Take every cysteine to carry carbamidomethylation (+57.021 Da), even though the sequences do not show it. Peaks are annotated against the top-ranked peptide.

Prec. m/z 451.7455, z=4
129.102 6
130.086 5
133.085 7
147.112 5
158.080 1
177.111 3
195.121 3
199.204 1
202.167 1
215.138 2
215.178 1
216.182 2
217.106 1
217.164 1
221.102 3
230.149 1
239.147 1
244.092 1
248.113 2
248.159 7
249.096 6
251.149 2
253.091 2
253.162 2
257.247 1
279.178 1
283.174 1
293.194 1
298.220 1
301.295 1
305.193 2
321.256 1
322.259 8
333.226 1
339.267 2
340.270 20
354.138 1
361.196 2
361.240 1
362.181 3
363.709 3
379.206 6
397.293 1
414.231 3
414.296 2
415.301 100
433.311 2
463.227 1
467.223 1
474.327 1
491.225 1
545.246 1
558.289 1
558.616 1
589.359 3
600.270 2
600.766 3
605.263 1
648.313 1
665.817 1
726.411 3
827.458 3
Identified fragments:
248.159	y2
379.206	b3
129.102	y1-H2O
147.112	y1
130.086	y1-NH3
726.411	y6
414.231	y7++
827.458	y7
363.709	y6++
362.181	b3-NH3
361.196	b3-H2O
474.327	y4
361.240	y3
230.149	y2-H2O
665.817	b11++
Ranked matches:
- LQHLENELTHDIITK: 0.99
Mods: none
Calculated mass: 1802.9527 Da
Error: +0.1 ppm
Explained intensity: 19%
Bonds covered: 7 of 14
Protein match: Alpha-1-antitrypsin (SERPINA1, P01009)
Location: 284-298
Protein's organism: Homo sapiens
Neutral mass: 1802.953 Da
Order not fixed by the main ion series: L1-H3, L4-L8, H10-D11

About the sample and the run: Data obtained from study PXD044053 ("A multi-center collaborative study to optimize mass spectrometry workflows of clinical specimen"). The sample derives from Homo sapiens. Digestion enzyme: trypsin. Fragmented by HCD.